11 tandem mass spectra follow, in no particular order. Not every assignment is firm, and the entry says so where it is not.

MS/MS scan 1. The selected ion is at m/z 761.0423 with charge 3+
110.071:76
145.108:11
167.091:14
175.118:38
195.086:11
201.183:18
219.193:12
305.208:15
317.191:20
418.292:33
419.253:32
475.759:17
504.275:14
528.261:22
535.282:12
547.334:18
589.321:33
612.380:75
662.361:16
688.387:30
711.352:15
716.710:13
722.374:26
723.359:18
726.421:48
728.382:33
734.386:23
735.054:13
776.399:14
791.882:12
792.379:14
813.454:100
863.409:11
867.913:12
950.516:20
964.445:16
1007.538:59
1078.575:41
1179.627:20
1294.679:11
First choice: [+304.2054]-NS[+79.9663]TVTTNTAGHSNPVVAAR
Match probability: 0.55
Also possible: [+304.2054]-NST[+79.9663]VTTNTAGHSNPVVAAR (0.35); [+304.2054]-NSTVT[+79.9663]TNTAGHSNPVVAAR (0.05)
These differ only in where the modification sits.
Protein: Uncharacterized protein (PHATRDRAFT_49072, B7G9E2)
Assignments, taking the likeliest candidate: 813.454 is y8 | 110.071 is Imm-H | 612.380 is y6 | 1007.538 is y10 | 726.421 is y7 | 1078.575 is y11 | 175.118 is y1 | 728.382 is prec-H3PO4+++ | 589.321 is b3-H3PO4 | 419.253 is b1 | 688.387 is b4-H3PO4 | 950.516 is y9 | 1179.627 is y12 | 317.191 is y3 | 475.759 is y9++ | 504.275 is y10++ | 167.091 is int(GH-CO) | 195.086 is int(GH)

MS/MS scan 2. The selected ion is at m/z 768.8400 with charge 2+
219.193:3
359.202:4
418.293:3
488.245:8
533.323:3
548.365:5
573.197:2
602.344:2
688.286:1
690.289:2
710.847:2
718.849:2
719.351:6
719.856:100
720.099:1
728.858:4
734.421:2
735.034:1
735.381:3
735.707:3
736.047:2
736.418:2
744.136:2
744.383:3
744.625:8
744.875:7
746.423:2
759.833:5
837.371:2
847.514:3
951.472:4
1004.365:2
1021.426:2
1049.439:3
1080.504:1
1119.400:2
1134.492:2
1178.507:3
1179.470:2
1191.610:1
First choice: [+304.2054]-IDS[+79.9663]FSDEPSR
Match probability: 0.95
Also possible: none
Elemental formula: C55[13C]7H98N16[15N]O26P
Calculated mass: 1535.6812 Da
Protein: Nucleolar protein 56 (PTTT1_LOCUS44612, A0A8J9X636)
Assignments: 719.856 is prec-H3PO4++ | 488.245 is y4 | 759.833 is prec-H2O++ | 359.202 is y3 | 951.472 is b6-H3PO4 | 533.323 is b2 | 1049.439 is b6 | 418.293 is b1 | 1178.507 is b7 | 1021.426 is y9-H3PO4 | 1004.365 is y8 | 1119.400 is y9 | 602.344 is b3-H3PO4 | 837.371 is y7 | 1080.504 is b7-H3PO4

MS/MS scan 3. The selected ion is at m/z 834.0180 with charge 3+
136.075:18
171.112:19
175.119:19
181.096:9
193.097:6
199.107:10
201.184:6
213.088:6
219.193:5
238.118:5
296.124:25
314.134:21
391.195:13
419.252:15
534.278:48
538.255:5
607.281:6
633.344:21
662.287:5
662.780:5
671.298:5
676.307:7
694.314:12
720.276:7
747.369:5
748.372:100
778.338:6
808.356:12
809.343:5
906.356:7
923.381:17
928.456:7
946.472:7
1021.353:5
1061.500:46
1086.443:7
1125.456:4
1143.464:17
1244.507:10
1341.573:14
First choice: [+304.2054]-NDVDPTDPTGYDNSS[+79.9663]FTDR
Match probability: 0.85
Also possible: [+304.2054]-NDVDPTDPTGYDNS[+79.9663]SFTDR (0.15)
These differ only in where the modification sits.
Elemental formula: C94[13C]7H151N27[15N]O44P
Calculated mass: 2499.0382 Da
Protein: Uncharacterized protein (PHATRDRAFT_45037, B7FW91)
Assignments, taking the likeliest candidate: 748.372 is b4 | 534.278 is b2 | 1061.500 is b7 | 296.124 is int(DPT-H2O) | 314.134 is int(DPT) | 633.344 is b3 | 175.119 is y1 | 171.112 is int(PT-CO) | 136.075 is Imm-Y | 923.381 is y8-H3PO4 | 1143.464 is y10-H3PO4 | 419.252 is b1 | 1341.573 is y12-H3PO4 | 391.195 is y3 | 808.356 is y7-H3PO4 | 694.314 is y6-H3PO4 | 1244.507 is y11-H3PO4 | 199.107 is int(PT) | 181.096 is int(PT-H2O) | 720.276 is y12++ | 1086.443 is y9-H3PO4 | 946.472 is b6 | 928.456 is b6-H2O | 607.281 is y5-H3PO4 | 538.255 is y4 | 1021.353 is y8

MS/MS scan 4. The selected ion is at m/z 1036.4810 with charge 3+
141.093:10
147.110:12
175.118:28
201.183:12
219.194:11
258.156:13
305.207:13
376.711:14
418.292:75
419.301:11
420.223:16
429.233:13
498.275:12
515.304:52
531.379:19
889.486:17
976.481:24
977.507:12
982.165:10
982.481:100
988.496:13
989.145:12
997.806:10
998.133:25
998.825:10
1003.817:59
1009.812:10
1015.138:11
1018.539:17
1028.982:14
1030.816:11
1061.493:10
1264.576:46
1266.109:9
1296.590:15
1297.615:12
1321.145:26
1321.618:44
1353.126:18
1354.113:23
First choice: [+304.2054]-ILNEDESQSESM[+15.9949]SITGESPGT[+79.9663]PSRR
Match probability: 0.70
Also possible: [+304.2054]-ILNEDESQSESM[+15.9949]SITGES[+79.9663]PGTPSRR (0.05)
These differ only in where the modification sits.
Assignments, taking the likeliest candidate: 418.292 is b1 | 1003.817 is prec-H3PO4+++ | 515.304 is y4 | 175.118 is y1 | 531.379 is b2 | 889.486 is b5 | 1018.539 is b6 | 420.223 is y8-H3PO4++ | 1296.590 is y24-H3PO4++ | 376.711 is y7-H3PO4++ | 258.156 is y4++ | 498.275 is y4-NH3 | 1030.816 is prec-NH3+++ | 1015.138 is prec-CH4SO+++

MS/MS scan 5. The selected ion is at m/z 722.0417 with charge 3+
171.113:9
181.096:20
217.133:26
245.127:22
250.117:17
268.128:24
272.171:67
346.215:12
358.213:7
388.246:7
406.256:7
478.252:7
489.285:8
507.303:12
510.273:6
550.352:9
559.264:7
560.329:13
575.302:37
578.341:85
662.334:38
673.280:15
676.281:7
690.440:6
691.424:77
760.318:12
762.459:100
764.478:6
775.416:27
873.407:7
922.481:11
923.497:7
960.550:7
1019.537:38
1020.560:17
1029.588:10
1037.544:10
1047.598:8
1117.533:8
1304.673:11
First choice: [+304.2054]-TTAIAPTSPFLSPHS[+79.9663]PR
Match probability: 0.99
Also possible: none
Elemental formula: C87[13C]7H151N25[15N]O30P
Calculated mass: 2163.1032 Da
Protein: Cdc23 domain-containing protein (PTTT1_LOCUS50263, A0A8J9SGD2)
Assignments: 762.459 is b5 | 578.341 is b3 | 691.424 is b4 | 272.171 is y2 | 662.334 is y6-H3PO4 | 1019.537 is y9-H3PO4 | 575.302 is y5-H3PO4 | 775.416 is y7-H3PO4 | 217.133 is int(PF-CO) | 245.127 is int(PF) | 673.280 is y5 | 560.329 is b3-H2O | 507.303 is b2 | 760.318 is y6 | 922.481 is y8-H3PO4 | 1304.673 is y12-H3PO4 | 1029.588 is b8-H2O | 550.352 is a3 | 1117.533 is y9 | 1047.598 is b8 | 960.550 is b7 | 406.256 is b1 | 873.407 is y7 | 358.213 is int(PFL) | 478.252 is y4-H3PO4 | 559.264 is y9++ | 510.273 is y9-H3PO4++

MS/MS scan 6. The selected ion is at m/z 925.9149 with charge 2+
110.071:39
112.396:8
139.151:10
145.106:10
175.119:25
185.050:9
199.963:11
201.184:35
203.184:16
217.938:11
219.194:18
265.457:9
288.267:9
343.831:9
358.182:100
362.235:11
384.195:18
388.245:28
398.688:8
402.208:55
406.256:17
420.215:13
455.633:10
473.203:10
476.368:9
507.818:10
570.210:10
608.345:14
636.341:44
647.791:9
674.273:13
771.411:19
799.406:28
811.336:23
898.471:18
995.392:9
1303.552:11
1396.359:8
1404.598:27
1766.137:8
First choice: [+304.2054]-TTEYVHS[+79.9663]NDGTSR
Match probability: 0.85
Also possible: [+304.2054]-TTEYVHSNDGTS[+79.9663]R (0.05)
These differ only in where the modification sits.
Elemental formula: C66[13C]7H116N22[15N]O31P
Calculated mass: 1849.8150 Da
Protein: Uncharacterized protein (PTTT1_LOCUS43344, A0A8J9X5W5)
Assignments, taking the likeliest candidate: 402.208 is y4-H2O | 636.341 is b3 | 110.071 is Imm-H | 799.406 is b4 | 175.119 is y1 | 771.411 is a4 | 898.471 is b5 | 406.256 is b1 | 608.345 is a3 | 420.215 is y4

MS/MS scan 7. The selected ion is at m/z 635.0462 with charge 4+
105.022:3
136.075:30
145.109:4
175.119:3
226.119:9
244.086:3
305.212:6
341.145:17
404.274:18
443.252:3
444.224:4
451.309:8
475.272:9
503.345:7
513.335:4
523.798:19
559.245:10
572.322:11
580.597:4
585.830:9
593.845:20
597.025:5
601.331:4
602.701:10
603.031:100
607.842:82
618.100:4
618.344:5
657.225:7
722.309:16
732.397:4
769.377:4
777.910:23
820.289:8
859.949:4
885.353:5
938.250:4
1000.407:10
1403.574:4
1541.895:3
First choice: [+304.2054]-VYRPEPPAPQDYYDES[+79.9663]AR
Match probability: 0.99
Also possible: none
Elemental formula: C103[13C]7H162N28[15N]O38P
Calculated mass: 2536.1578 Da
Protein: Transmembrane protein (PHATRDRAFT_50503, B7GEA8)
Assignments: 607.842 is b8++ | 136.075 is Imm-Y | 777.910 is b11++ | 523.798 is b6++ | 404.274 is b1 | 341.145 is int(PQD) | 722.309 is y6-H3PO4 | 572.322 is b7++ | 559.245 is y5-H3PO4 | 1000.407 is y8-H3PO4 | 475.272 is b5++ | 226.119 is int(PQ) | 820.289 is y6 | 657.225 is y5 | 305.212 is cleaved tag | 444.224 is y4-H3PO4 | 175.119 is y1

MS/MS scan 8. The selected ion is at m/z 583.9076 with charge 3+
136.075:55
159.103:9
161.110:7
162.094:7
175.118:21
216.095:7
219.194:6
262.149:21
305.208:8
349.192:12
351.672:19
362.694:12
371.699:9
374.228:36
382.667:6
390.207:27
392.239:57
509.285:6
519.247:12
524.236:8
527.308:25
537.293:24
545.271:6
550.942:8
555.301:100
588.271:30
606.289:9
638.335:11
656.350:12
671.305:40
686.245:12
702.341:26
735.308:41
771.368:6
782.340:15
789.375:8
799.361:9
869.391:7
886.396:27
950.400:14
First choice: [+304.2054]-SYM[+15.9949]SQM[+15.9949]S[+79.9663]EQSR
Match probability: 0.99
Also possible: none
Elemental formula: C59[13C]7H109N19[15N]O29PS2
Calculated mass: 1748.7054 Da
Protein: PDZ domain-containing protein (PTTT1_LOCUS9813, A0A8J9X1N9)
Assignments: 555.301 is b2 | 392.239 is b1 | 136.075 is Imm-Y | 735.308 is y6-H3PO4 | 588.271 is y5-H3PO4 | 390.207 is y3 | 702.341 is b3 | 527.308 is a2 | 537.293 is b2-H2O | 175.118 is y1 | 262.149 is y2 | 950.400 is y8-H3PO4 | 686.245 is y5 | 519.247 is y4 | 789.375 is b4 | 305.208 is cleaved tag | 216.095 is int(SQ) | 771.368 is b4-H2O

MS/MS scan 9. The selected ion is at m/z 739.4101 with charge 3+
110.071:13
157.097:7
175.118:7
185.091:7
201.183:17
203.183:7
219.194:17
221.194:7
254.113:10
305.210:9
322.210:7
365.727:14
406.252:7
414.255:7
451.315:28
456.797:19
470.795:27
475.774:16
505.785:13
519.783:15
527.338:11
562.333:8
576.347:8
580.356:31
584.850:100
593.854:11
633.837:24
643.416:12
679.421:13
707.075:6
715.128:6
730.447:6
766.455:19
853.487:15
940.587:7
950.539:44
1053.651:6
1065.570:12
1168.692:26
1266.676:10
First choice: [+304.2054]-RLS[+79.9663]SPLLDPSSVEK[+304.2054]
Match probability: 0.80
Also possible: [+304.2054]-RLSS[+79.9663]PLLDPSSVEK[+304.2054] (0.15)
These differ only in where the modification sits.
Protein: Uncharacterized protein (PTTT1_LOCUS7351, A0A8J9S3F7)
Assignments, taking the likeliest candidate: 584.850 is b8-H3PO4++ | 950.539 is y6 | 580.356 is y2 | 451.315 is y1 | 470.795 is b6-H3PO4++ | 1168.692 is b8-H3PO4 | 633.837 is b8++ | 766.455 is y4 | 475.774 is y6++ | 853.487 is y5 | 519.783 is b6++ | 365.727 is b4-H3PO4++ | 679.421 is y3 | 643.416 is b3-H3PO4 | 1065.570 is y7 | 527.338 is b7-H3PO4++ | 1266.676 is b8 | 305.210 is cleaved tag | 322.210 is b3-H3PO4++ | 940.587 is b6-H3PO4 | 414.255 is b5-H3PO4++ | 157.097 is int(SP-CO) | 185.091 is int(SP) | 730.447 is b4-H3PO4

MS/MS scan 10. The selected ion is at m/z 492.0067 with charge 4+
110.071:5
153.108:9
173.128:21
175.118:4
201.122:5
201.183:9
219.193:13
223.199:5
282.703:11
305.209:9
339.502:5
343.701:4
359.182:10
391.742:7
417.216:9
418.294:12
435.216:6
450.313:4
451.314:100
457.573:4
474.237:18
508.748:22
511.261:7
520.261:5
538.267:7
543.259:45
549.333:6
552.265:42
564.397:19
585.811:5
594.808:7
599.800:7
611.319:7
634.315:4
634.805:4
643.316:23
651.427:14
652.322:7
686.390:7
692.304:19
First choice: [+304.2054]-LMHM[+15.9949]NS[+79.9663]SLSLK[+304.2054]
Match probability: 0.85
Also possible: [+304.2054]-LMHM[+15.9949]NSS[+79.9663]LSLK[+304.2054] (0.10)
These differ only in where the modification sits.
Elemental formula: C67[13C]14H142N21[15N]2O26PS2
Calculated mass: 1964.0086 Da
Protein: ABC transporter (PHATRDRAFT_44398, B7FTY8)
Assignments, taking the likeliest candidate: 451.314 is y1 | 552.265 is b7-H3PO4++ | 508.748 is b6-H3PO4++ | 173.128 is int(SL-CO) | 564.397 is y2 | 692.304 is b9-H2O++ | 474.237 is b5++ | 651.427 is y3 | 418.294 is b1 | 282.703 is y2++ | 417.216 is b4++ | 305.209 is cleaved tag | 686.390 is b3 | 652.322 is b9-H3PO4++ | 549.333 is b2 | 201.122 is int(SL) | 110.071 is Imm-H | 343.701 is b3++

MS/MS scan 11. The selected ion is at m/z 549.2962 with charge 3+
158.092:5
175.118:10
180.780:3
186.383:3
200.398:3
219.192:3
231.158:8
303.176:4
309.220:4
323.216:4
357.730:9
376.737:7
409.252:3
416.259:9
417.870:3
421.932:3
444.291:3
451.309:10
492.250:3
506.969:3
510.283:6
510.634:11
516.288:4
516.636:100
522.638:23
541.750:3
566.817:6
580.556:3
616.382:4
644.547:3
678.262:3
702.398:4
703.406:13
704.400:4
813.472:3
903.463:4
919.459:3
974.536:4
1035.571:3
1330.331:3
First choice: [+304.2054]-RIAS[+79.9663]MSSLLGAR
Match probability: 0.99
Also possible: none
Elemental formula: C59[13C]7H121N21[15N]O22PS
Calculated mass: 1644.8689 Da
Protein: Two-pore calcium channel (PHATRDRAFT_bd1654, B7S417)
Assignments: 516.636 is prec-H3PO4+++ | 703.406 is y7 | 175.118 is y1 | 357.730 is b4-H3PO4++ | 416.259 is y4 | 231.158 is b1++ | 510.283 is b7-H3PO4++ | 566.817 is b8-H3PO4++ | 158.092 is y1-NH3 | 303.176 is y3 | 903.463 is y9-H3PO4 | 323.216 is b3++

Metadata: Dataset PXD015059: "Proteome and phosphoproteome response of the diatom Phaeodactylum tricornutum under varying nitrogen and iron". Derived from Phaeodactylum tricornutum. The protease used was trypsin. The data come from LTQ Orbitrap Velos.